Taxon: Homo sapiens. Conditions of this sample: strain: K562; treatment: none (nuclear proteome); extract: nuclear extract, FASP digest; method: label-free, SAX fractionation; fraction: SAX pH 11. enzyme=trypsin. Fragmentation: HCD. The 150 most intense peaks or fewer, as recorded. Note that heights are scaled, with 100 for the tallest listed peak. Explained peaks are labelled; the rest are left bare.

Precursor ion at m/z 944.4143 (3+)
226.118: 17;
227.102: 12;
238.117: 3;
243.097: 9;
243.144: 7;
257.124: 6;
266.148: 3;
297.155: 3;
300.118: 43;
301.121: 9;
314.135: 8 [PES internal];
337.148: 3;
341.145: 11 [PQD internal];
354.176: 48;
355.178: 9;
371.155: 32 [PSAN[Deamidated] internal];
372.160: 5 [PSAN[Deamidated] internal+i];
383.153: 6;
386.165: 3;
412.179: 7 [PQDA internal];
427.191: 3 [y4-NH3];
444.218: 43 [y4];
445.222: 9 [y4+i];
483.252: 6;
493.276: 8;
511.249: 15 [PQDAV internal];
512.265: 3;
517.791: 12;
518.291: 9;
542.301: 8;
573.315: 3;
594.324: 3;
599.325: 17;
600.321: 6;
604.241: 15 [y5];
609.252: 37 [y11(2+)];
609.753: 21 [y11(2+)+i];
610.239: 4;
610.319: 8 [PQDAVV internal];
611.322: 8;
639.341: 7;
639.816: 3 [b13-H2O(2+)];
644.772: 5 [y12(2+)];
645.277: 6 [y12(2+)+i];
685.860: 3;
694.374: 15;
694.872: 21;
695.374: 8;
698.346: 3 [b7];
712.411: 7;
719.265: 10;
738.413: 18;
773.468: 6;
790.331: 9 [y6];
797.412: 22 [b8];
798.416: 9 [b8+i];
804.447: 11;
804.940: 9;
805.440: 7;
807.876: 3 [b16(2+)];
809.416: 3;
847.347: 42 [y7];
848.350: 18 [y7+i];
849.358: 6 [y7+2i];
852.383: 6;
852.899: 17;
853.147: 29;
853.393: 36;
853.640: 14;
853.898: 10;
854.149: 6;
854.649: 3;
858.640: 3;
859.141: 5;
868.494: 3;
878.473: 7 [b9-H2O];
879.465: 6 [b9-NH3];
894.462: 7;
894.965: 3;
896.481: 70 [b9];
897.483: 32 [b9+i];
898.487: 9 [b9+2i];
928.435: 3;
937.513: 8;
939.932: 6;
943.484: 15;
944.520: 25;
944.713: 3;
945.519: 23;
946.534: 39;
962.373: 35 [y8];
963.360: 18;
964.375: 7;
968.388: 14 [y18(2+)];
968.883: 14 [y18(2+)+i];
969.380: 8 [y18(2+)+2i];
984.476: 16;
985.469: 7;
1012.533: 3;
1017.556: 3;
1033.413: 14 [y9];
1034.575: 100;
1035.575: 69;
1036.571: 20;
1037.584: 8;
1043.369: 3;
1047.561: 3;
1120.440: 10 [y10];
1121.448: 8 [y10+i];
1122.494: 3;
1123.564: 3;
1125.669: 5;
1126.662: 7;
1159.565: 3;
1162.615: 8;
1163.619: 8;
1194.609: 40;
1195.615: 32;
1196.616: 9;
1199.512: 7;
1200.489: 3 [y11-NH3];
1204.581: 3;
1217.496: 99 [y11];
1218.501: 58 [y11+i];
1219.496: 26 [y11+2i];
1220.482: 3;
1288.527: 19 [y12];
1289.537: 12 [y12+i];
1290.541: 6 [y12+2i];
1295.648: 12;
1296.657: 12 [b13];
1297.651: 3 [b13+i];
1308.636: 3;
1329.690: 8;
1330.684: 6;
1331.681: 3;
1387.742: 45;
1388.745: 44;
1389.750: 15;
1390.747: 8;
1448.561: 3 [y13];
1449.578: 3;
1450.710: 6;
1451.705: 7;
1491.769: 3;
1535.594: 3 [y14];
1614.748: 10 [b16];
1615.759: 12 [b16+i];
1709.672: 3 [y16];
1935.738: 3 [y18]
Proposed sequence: SAKPQDAVVPESSSC[Carbamidomethyl]APSAN[Deamidated]GWC[Carbamidomethyl]PGDR
Certainty: 0.99
Calculated mass: 2830.2287 Da
Backbone bonds with an ion: 15 of 26
Neutral mass: 2830.221 Da
Residues the ladder does not order: S1-A7, P10-E11, P24-R27